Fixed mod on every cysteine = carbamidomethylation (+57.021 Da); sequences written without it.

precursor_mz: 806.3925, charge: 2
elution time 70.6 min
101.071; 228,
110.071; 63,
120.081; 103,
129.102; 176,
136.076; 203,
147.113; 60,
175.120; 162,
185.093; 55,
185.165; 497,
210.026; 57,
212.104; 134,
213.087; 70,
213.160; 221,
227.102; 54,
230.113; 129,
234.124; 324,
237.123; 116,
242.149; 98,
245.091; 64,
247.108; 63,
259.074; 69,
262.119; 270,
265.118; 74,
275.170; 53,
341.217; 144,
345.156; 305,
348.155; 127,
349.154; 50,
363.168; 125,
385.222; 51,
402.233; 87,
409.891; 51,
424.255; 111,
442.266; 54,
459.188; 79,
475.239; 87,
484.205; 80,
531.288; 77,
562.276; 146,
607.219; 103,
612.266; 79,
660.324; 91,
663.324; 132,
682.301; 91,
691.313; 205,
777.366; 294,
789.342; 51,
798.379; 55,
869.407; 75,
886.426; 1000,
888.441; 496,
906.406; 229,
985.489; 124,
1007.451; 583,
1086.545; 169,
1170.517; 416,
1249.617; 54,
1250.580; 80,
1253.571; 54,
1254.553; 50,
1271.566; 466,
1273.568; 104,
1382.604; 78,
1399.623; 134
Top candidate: VIQTYTENTSGGWR (prob. 99%)
Mods: none
Elemental formula: C70H106N20O24
Protein match: Poly [ADP-ribose] polymerase (DPMN_005430, A0A9D4RUI0)
Order not shown by the fragments: V1-I2, G11-W13
Assignments: y9 1007.451 | a2 185.165 | y11 1271.566 | y10 1170.517 | y7 777.366 | y8 906.406 | Imm-Q 101.071 | b2 213.160 | y12-18^2+ 691.313 | Imm-Y 136.076 | y1 175.120 | y5 562.276 | b3 341.217 | internal QT-18 212.104 | y12 1399.623 | y6 663.324 | internal QT 230.113 | internal TY-28 237.123 | b4-18 424.255 | internal IQ 242.149 | y4 475.239 | y12-17 1382.604 | internal TY 265.118 | internal TY-18 247.108 | b4 442.266 | y11-18 1253.571 | y11-17 1254.553

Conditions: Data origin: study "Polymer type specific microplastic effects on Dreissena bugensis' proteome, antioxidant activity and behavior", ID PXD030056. Sample origin: Dreissena rostriformis bugensis. Sample details: material: digestive gland. The proteins had been digested by trypsin. Spectra were acquired on Q Exactive HF-X.